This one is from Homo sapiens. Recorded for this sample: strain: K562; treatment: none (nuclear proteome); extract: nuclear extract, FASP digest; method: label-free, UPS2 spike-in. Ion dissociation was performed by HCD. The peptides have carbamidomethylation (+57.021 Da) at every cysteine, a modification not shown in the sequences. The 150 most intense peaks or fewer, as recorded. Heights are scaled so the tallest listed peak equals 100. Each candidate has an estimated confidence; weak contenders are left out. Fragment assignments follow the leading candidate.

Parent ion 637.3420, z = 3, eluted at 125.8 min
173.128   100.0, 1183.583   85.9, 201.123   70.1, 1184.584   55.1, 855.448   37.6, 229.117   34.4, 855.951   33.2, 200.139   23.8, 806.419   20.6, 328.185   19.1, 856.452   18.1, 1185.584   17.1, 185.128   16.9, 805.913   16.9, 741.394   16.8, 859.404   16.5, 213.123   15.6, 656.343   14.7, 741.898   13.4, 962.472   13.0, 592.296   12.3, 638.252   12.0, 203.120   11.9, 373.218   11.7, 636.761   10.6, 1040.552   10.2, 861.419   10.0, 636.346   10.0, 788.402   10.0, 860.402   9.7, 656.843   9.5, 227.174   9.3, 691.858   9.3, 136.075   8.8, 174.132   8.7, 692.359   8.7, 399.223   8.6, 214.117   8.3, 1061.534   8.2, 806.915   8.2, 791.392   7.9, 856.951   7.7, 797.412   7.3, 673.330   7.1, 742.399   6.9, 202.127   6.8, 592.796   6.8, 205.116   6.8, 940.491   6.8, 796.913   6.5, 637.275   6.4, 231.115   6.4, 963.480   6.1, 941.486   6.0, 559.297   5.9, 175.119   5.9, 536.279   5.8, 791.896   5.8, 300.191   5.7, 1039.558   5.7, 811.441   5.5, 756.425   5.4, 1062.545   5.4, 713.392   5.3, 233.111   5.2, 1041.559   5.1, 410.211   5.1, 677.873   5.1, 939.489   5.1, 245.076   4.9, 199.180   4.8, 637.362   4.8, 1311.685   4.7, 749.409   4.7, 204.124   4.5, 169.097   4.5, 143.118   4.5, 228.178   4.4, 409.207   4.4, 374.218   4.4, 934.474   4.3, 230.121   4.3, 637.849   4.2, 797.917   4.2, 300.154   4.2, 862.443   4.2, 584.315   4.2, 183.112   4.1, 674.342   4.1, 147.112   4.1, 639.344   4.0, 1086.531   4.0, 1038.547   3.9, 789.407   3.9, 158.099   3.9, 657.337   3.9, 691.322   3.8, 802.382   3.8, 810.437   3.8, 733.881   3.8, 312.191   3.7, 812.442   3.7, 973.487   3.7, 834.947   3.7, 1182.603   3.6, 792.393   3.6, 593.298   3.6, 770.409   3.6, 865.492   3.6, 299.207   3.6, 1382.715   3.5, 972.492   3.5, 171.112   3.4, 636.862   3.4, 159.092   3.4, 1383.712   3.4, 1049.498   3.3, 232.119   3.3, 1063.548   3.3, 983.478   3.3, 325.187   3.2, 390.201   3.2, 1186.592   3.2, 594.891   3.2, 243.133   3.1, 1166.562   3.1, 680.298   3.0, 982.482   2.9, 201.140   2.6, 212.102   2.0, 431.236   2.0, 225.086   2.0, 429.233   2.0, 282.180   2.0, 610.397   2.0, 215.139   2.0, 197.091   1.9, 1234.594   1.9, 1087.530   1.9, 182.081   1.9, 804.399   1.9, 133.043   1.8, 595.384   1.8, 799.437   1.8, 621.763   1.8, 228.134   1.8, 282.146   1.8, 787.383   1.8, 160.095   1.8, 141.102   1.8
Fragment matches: 175.119 y1 +R, 373.218 y3 +PT, 559.297 y4 +W, 802.382 y6 +EN, 859.404 y7 +G, 972.492 y8 +I, 1086.531 y9 +N, 1183.583 y10 +P, 592.296 y10(2+), 1311.685 y11 +K, 656.343 y11(2+), 1382.715 y12 +A, 691.858 y12(2+), 741.394 y13(2+) +V, 805.913 y14(2+) +E, 855.448 y15(2+) +V, 201.123 b2 +TV, 300.191 b3 +V, 429.233 b4 +E, 1166.562 y10-17, 796.913 y14-18(2+), 183.112 b2-18, 282.180 b3-18, 173.128 a2, 143.118 int. VA-28, 171.112 int. VA, 200.139 int. AK, 212.102 int. PN, 228.134 int. NI, 229.117 int. VE, 282.146 int. EVA-18, 299.207 int. VAK, 300.154 int. EVA, 325.187 int. PNI, 328.185 int. VVE, 399.223 int. VEVA, 159.092 imm(W), 174.132 a2 iso1, 201.140 int. AK iso1, 202.127 b2 iso1, 230.121 int. VE iso1, 374.218 y3 iso1, 592.796 y10(2+) iso1, 593.298 y10(2+) iso2, 656.843 y11(2+) iso1, 692.359 y12(2+) iso1, 741.898 y13(2+) iso1, 742.399 y13(2+) iso2, 797.412 y14-18(2+) iso1, 797.917 y14-18(2+) iso2, 806.419 y14(2+) iso1, 806.915 y14(2+) iso2, 855.951 y15(2+) iso1, 856.452 y15(2+) iso2, 856.951 y15(2+) iso3, 860.402 y7 iso1, 973.487 y8 iso1, 1087.530 y9 iso1, 1184.584 y10 iso1, 1185.584 y10 iso2, 1186.592 y10 iso3, 1383.712 y12 iso1
ID: TVVEVAKPNIGENWPTR
Estimated confidence: confident, 99%
Elemental formula: C85H136N24O26
Monoisotopic mass: 1909.0058 Da
Bonds covered: 13 of 16
From protein: RNA helicase aquarius (AQR, O60306)
Protein positions: 518-534
Species: Homo sapiens
Neutral mass: 1909.004 Da
Order not fixed by the main ion series: T1-V2, E12-N13, P15-T16